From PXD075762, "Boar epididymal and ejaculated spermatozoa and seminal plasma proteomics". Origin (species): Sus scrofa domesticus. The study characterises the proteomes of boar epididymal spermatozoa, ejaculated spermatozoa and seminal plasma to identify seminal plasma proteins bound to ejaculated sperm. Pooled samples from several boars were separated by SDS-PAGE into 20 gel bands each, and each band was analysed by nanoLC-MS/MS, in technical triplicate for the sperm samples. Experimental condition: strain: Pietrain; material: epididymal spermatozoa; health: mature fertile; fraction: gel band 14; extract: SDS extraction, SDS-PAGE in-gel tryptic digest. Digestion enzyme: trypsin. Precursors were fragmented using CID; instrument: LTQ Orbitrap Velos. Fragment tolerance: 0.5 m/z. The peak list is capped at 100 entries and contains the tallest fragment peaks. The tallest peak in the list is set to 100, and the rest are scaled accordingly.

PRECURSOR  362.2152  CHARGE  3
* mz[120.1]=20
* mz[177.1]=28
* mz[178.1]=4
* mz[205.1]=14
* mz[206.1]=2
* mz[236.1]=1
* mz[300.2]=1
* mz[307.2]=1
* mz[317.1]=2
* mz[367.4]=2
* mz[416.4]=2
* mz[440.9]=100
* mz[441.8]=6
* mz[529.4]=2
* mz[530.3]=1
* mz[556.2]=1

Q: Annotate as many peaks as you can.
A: 120.1 [imm. F], 177.1 [a2], 205.1 [b2 or b4^2], 440.9 [y7^2]

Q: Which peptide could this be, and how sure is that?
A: GFFGFLLRK
Reliability: 0.99
Alternative assignments: none in contention

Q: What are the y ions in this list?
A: y7.